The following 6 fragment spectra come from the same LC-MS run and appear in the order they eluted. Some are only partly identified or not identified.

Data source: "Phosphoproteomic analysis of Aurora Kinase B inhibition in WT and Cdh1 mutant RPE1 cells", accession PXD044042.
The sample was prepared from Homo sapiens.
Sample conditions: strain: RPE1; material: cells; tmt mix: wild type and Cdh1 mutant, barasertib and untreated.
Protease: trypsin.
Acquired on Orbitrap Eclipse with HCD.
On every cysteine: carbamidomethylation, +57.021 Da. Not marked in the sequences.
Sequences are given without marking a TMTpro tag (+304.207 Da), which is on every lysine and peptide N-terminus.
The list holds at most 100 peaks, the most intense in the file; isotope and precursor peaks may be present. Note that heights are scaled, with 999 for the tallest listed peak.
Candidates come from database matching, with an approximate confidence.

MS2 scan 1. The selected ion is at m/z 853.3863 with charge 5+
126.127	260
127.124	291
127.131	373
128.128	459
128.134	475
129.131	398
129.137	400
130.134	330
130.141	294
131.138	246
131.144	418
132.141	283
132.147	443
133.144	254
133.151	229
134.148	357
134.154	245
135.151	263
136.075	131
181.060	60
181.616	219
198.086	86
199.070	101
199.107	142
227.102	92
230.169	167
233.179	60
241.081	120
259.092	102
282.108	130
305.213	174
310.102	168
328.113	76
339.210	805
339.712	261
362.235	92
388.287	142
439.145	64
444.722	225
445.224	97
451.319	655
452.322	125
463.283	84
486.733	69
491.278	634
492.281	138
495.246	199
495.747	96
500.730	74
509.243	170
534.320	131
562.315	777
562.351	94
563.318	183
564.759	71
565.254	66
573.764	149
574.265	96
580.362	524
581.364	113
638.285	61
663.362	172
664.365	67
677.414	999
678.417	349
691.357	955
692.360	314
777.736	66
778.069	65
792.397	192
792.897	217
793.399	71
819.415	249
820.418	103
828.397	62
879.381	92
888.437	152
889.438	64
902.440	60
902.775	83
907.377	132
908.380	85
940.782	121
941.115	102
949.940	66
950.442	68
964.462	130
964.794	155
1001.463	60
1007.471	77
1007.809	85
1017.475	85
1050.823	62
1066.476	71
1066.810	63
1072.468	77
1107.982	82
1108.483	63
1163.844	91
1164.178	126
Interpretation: GEAEQS[Phospho]EEEADEEDKAEDAREEEYEPEK
Reliability: 99%
Matched intensity: 77% | Bond coverage: 10 of 27
Interpreted peaks: y3 677.414, b4 691.357, y3 2+ 339.210, b3 562.315, y1 451.319, b2 491.278, y2 580.362, tag reporter 128.134, tag reporter 128.128, tag reporter 132.147, tag reporter 131.144, tag reporter 129.137, tag reporter 129.131, tag reporter 127.131, tag reporter 134.148, y3 isotope 678.417, tag reporter 130.134, b4 isotope 692.360, tag reporter 130.141, tag reporter 127.124, tag reporter 132.141, tag reporter 135.151, y3 2+ isotope 339.712, tag reporter 126.127, tag reporter 133.144, b5 819.415, tag reporter 131.138, tag reporter 134.154, tag reporter 133.151, y10 2+ isotope 792.897, y10 2+ 792.397, b3 isotope 563.318, cleaved tag 305.213, a4 663.362, b6-H3PO4 888.437, EP-CO internal 199.107, b2 isotope 492.281, a3 534.320, imm Y 136.075, y1 isotope 452.322, EE-H2O internal 241.081, y2 isotope 581.364, b5 isotope 820.418, EE internal 259.092, y2-H2O 562.351, EP internal 227.102, b1 362.235, b7-H3PO4 1017.475, a2 463.283, precursor 4+ 1066.476, y10 2+ 2nd isotope 793.399, a4 isotope 664.365, y14 3+ 777.736, y14 3+ isotope 778.069, b6-H3PO4 isotope 889.438

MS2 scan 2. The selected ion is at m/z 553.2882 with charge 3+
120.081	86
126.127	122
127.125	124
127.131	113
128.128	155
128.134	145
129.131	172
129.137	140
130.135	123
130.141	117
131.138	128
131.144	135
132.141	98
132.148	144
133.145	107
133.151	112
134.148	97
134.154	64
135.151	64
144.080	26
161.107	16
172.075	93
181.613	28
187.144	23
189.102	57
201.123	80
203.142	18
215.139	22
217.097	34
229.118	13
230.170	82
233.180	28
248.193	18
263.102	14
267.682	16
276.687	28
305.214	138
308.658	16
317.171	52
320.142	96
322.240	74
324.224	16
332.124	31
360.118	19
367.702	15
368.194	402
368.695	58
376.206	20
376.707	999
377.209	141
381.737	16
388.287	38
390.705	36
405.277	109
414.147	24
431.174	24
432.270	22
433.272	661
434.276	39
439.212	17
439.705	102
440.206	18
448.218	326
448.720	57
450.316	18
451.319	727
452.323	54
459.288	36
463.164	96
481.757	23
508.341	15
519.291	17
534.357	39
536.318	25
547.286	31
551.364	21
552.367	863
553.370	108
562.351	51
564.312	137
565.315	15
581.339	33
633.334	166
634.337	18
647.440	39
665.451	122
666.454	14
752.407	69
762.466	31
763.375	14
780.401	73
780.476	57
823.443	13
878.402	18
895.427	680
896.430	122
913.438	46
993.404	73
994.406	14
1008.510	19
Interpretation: QMS[Phospho]FDLTK
Reliability: 99%
Matched intensity: 57% | Bond coverage: 6 of 7
Interpreted peaks: y1 451.319, b5-H3PO4 895.427, b1 433.272, tag reporter 129.131, b3-H3PO4 633.334, tag reporter 128.128, tag reporter 128.134, tag reporter 132.148, tag reporter 129.137, cleaved tag 305.214, b2 564.312, tag reporter 131.144, tag reporter 131.138, tag reporter 127.125, tag reporter 130.135, tag reporter 126.127, y3 665.451, b5-H3PO4 isotope 896.430, tag reporter 130.141, tag reporter 127.131, tag reporter 133.151, a1 405.277, tag reporter 133.145, tag reporter 132.141, tag reporter 134.148, imm F 120.081, DL-CO internal 201.123, b4-H3PO4 780.401, b5 993.404, tag reporter 134.154, tag reporter 135.151, y4 780.476, y1 isotope 452.323, b1 isotope 434.276, y3-H2O 647.440, y2-H2O 534.357, precursor-H2O 3+ 547.286, y4-H2O 762.466, y2 2+ 276.687, a2 536.318, LT-CO internal 187.144, LT internal 215.139, b6-H3PO4 1008.510, b3-H3PO4 isotope 634.337, y4-H2O 2+ 381.737, y2-H2O 2+ 267.682, y3-H2O 2+ 324.224, b2 isotope 565.315, FD internal 263.102, b5 isotope 994.406, y3 isotope 666.454, DL internal 229.118

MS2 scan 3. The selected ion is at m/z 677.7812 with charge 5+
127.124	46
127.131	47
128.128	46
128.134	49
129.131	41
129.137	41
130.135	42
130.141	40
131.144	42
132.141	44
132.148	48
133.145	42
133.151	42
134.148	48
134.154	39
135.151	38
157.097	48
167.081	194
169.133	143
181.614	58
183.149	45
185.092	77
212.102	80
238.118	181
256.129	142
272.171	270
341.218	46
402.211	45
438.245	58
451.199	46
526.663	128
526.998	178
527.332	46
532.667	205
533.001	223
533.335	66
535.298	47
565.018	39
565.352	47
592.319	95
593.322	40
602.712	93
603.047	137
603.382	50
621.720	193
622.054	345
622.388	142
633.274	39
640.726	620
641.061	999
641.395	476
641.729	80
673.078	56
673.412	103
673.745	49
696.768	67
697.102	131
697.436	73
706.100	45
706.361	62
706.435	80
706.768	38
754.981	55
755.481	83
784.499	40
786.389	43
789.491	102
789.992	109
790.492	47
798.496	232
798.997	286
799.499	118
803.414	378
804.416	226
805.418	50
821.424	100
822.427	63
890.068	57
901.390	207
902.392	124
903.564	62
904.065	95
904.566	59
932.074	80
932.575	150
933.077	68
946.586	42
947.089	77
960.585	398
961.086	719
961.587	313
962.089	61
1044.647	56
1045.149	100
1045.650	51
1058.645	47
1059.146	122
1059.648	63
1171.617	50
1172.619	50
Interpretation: NKPRPPPLSPLGGPVPSALPNGPPS[Phospho]PR
Reliability: 99%
Matched intensity: 83% | Bond coverage: 11 of 26
Interpreted peaks: b13 3+ isotope 641.061, b13 2+ isotope 961.086, b13 3+ 640.726, b13 3+ 2nd isotope 641.395, b13 2+ 960.585, y8-H3PO4 803.414, b12 3+ isotope 622.054, b13 2+ 2nd isotope 961.587, b9 2+ isotope 798.997, y2 272.171, b9 2+ 798.496, y8-H3PO4 isotope 804.416, b9 3+ isotope 533.001, y8 901.390, b9 3+ 532.667, b12 3+ 621.720, PSA-H2O internal 238.118, b12 2+ isotope 932.575, PSA internal 256.129, b12 3+ 2nd isotope 622.388, b11 3+ isotope 603.047, y8 isotope 902.392, b9 2+ 2nd isotope 799.499, b9-H2O 2+ isotope 789.992, b14 3+ isotope 673.412, b9-H2O 2+ 789.491, y6-H3PO4 592.319, b11 2+ isotope 904.065, b11 3+ 602.712, b8 2+ isotope 755.481, b12 2+ 932.074, b15 3+ isotope 706.435, b13 3+ 3rd isotope 641.729, GGP internal 212.102, b12 2+ 2nd isotope 933.077, b9 3+ 2nd isotope 533.335, b11 2+ 903.564, y7-H3PO4 706.361, b13 2+ 3rd isotope 962.089, b11 2+ 2nd isotope 904.566, y4-H3PO4 438.245, b14 3+ 673.078, b8 2+ 754.981, y12-H3PO4 isotope 1172.619, y12-H3PO4 1171.617, y8-H3PO4 2nd isotope 805.418, b11 3+ 2nd isotope 603.382, tag reporter 128.134, b14 3+ 2nd isotope 673.745, tag reporter 134.148, tag reporter 132.148, b9-H2O 2+ 2nd isotope 790.492, b15 2+ 1058.645, b10 3+ isotope 565.352, y5-H3PO4 535.298, tag reporter 127.131, tag reporter 127.124, tag reporter 128.128, y8 2+ 451.199, b15 3+ 706.100, y8-H3PO4 2+ 402.211, tag reporter 132.141, tag reporter 131.144, tag reporter 130.135, tag reporter 133.145, tag reporter 133.151, tag reporter 129.137, tag reporter 129.131, tag reporter 130.141, y6-H3PO4 isotope 593.322, b10 3+ 565.018, tag reporter 134.154, y5 633.274, tag reporter 135.151, b15 3+ 2nd isotope 706.768

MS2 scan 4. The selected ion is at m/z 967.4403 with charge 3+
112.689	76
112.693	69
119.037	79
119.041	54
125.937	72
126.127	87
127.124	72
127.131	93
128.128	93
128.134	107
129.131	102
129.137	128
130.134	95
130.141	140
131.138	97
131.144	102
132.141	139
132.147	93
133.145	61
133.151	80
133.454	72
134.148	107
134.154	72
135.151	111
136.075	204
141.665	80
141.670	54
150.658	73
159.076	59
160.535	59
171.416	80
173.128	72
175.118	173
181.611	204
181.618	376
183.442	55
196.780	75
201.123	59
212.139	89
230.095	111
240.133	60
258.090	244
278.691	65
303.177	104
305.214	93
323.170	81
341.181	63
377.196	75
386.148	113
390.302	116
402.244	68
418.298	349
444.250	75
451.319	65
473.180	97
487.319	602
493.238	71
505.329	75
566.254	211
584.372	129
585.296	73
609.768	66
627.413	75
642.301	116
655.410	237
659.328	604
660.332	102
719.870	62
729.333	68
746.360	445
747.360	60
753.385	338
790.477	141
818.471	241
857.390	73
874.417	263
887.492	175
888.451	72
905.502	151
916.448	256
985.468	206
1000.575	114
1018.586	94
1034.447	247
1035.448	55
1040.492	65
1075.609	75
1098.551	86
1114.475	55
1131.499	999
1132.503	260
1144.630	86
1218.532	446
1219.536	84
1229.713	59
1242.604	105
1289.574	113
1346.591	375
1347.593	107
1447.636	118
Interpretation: LS[Phospho]PAYSLGS[Phospho]LTGASPCQSPCVQR
Reliability: 95%
Matched intensity: 79% | Bond coverage: 16 of 22
Interpreted peaks: y9 1131.499, y5 659.328, b2-H3PO4 487.319, y10 1218.532, y6 746.360, y12 1346.591, b1 418.298, b4 753.385, y7 874.417, y9 isotope 1132.503, b5 916.448, y8 1034.447, PC internal 258.090, b5-H3PO4 818.471, b4-H3PO4 655.410, y9 2+ 566.254, b6-H2O 985.468, imm Y 136.075, y1 175.118, b6-H3PO4 905.502, tag reporter 130.141, tag reporter 132.141, b3-H3PO4 584.372, tag reporter 129.137, y13 1447.636, a1 390.302, y5-NH3 642.301, y11 1289.574, PCQ internal 386.148, PC-CO internal 230.095, tag reporter 135.151, tag reporter 134.148, y12 isotope 1347.593, tag reporter 128.134, b9-H3PO4 1242.604, y2 303.177, tag reporter 131.144, tag reporter 129.131, y5 isotope 660.332, tag reporter 131.138, SPCQ internal 473.180, tag reporter 130.134, b7-H3PO4 1018.586, cleaved tag 305.214, tag reporter 128.128, tag reporter 132.147, tag reporter 127.131, tag reporter 126.127, b7-H2O 1098.551, y10 isotope 1219.536, tag reporter 133.151, b8-H3PO4 1075.609, y7-NH3 857.390, b2 585.296, a5 888.451, tag reporter 127.124, SL-CO internal 173.128, tag reporter 134.154, y3 402.244, y6-NH3 729.333, y10 2+ 609.768, tag reporter 133.145, y6 isotope 747.360, SL internal 201.123, TG internal 159.076, y8 isotope 1035.448, y9-NH3 1114.475

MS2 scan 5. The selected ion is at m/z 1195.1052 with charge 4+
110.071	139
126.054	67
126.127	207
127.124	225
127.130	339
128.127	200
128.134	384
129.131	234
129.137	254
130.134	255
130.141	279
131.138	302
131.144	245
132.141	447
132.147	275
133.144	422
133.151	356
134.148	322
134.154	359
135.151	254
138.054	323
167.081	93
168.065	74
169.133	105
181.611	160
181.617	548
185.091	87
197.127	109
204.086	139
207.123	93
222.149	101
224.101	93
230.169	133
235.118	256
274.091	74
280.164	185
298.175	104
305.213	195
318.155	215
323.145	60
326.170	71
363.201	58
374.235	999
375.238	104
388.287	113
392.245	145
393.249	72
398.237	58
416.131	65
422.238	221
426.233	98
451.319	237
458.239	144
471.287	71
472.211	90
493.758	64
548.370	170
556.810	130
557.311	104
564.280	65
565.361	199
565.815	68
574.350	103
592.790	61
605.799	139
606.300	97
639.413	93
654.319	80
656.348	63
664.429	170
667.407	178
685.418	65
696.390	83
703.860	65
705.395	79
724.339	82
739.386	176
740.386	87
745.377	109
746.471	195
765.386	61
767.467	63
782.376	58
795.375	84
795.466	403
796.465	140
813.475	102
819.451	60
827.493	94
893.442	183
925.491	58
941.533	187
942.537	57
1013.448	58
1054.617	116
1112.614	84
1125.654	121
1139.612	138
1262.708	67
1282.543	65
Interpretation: S[Phospho]PPVQPHT[Phospho]PVTISLGTAPSLQNNQPVEFNHAINYVNK
Reliability: 85%
Matched intensity: 58% | Bond coverage: 12 of 36
Interpreted peaks: tag reporter 132.141, tag reporter 133.144, b5-H3PO4 795.466, tag reporter 128.134, tag reporter 134.154, tag reporter 133.151, tag reporter 127.130, tag reporter 134.148, tag reporter 131.138, tag reporter 130.141, tag reporter 132.147, tag reporter 130.134, tag reporter 135.151, tag reporter 129.137, tag reporter 131.144, y1 451.319, tag reporter 129.131, tag reporter 127.124, PPVQ internal 422.238, tag reporter 126.127, tag reporter 128.127, y2 565.361, cleaved tag 305.213, y5 941.533, PVT-H2O internal 280.164, b5 893.442, b4-H3PO4 667.407, y3 664.429, b5-H3PO4 isotope 796.465, imm H 110.071, b8-H3PO4 2+ 605.799, y7 1125.654, y6 1054.617, PVT internal 298.175, PSLQ internal 426.233, b8-H3PO4 2+ isotope 606.300, y4 827.493, b1 472.211, PVEFNH internal 724.339, b9-H3PO4 2+ 654.319, PVE internal 326.170, b2-H3PO4 471.287, y8 1262.708, PHT[Phospho] internal 416.131, b7 2+ 564.280, b10-H3PO4 2+ 703.860, PPVQPH internal 656.348, b4 765.386, NHA internal 323.145, y5 isotope 942.537

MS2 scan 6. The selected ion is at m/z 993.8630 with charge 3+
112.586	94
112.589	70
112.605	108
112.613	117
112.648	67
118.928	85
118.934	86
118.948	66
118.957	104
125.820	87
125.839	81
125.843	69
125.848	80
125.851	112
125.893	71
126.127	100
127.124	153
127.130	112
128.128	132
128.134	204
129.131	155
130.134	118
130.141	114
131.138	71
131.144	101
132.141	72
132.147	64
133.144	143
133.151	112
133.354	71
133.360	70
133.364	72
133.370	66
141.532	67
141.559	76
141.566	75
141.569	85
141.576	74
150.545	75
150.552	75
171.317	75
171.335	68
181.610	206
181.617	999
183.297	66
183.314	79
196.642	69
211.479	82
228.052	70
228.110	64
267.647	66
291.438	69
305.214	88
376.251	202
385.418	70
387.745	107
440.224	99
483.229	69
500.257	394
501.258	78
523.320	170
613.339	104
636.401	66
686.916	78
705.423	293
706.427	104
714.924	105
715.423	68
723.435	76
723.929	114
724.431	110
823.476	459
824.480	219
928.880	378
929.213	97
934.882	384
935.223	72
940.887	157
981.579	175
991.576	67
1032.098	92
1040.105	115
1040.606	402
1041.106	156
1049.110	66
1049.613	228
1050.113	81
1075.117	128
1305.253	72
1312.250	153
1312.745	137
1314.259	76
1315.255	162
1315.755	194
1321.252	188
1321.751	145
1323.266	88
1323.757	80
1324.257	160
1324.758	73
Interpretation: AFLS[Phospho]PPTLLEGPLRLS[Phospho]PLLPGGGGR
Reliability: 80%
Could also be: AFLS[Phospho]PPT[Phospho]LLEGPLRLSPLLPGGGGR 5%; AFLSPPT[Phospho]LLEGPLRLS[Phospho]PLLPGGGGR 5%
Interpreted peaks (best match): y9 823.476, y6 500.257, b4-H3PO4 705.423, y9 isotope 824.480, tag reporter 128.134, b1 376.251, b2 523.320, tag reporter 129.131, tag reporter 127.124, tag reporter 133.144, tag reporter 128.128, tag reporter 130.134, y21-H3PO4 2+ 1040.105, tag reporter 130.141, tag reporter 133.151, tag reporter 127.130, y15-H3PO4 2+ 714.924, y7 613.339, b4-H3PO4 isotope 706.427, tag reporter 131.144, tag reporter 126.127, cleaved tag 305.214, y6 isotope 501.258, tag reporter 132.141, tag reporter 131.138, y6-NH3 483.229, y15-H3PO4 2+ isotope 715.423, y20-H3PO4 2+ 991.576, b3 636.401, tag reporter 132.147